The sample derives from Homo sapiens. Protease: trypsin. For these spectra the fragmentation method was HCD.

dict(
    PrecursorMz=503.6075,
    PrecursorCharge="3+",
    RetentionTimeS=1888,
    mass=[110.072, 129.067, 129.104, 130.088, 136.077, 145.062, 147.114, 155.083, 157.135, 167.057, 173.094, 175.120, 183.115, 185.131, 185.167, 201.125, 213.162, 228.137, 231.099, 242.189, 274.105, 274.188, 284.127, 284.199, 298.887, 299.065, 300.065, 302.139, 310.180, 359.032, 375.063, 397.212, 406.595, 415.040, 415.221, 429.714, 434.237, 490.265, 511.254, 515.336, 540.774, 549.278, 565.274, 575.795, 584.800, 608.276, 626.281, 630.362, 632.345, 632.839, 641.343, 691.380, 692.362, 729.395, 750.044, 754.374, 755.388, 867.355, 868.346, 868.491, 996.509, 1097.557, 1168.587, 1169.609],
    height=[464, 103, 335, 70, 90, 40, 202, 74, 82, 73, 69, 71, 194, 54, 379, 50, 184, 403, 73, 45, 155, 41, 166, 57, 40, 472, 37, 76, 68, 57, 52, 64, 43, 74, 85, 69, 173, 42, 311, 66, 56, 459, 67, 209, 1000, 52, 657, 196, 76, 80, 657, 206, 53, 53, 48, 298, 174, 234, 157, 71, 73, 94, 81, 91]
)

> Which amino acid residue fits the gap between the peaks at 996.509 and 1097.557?
It works out to 101.048, which fits threonine (T) (residue mass 101.048).

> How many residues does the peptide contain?
The peptide has 14 residues.

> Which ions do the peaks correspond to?
y1 147.114
y2 310.180
y3 397.212
y4 511.254
y5 626.281
y6 754.374
y7²⁺ 434.237
y8 996.509
y9 1097.557
y9²⁺ 549.278
y10 1168.587
y10²⁺ 584.800
y11²⁺ 641.343
b2 129.067
b3 228.137
y1-H2O 129.104
y1-NH3 130.088
y5-H2O 608.276
y9-NH3²⁺ 540.774
y10-H2O²⁺ 575.795
y11-H2O²⁺ 632.345
internal AT-H2O 155.083
internal IA-CO 157.135
internal AT 173.094
internal IA 185.131
internal VI-CO 185.167
internal VI 213.162
internal TE 231.099
internal LK 242.189
internal ATE-H2O 284.127
internal AVI 284.199
internal ATE 302.139
internal IATE 415.221
imm(Y) 136.077

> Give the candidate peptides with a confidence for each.
GAVIATELKN[Deamidated]NSYK (95%)

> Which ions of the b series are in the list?
b2 and b3.

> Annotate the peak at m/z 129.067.
That's b2 at m/z 129.067, in other words the first 2 residues (GA), charge 1+.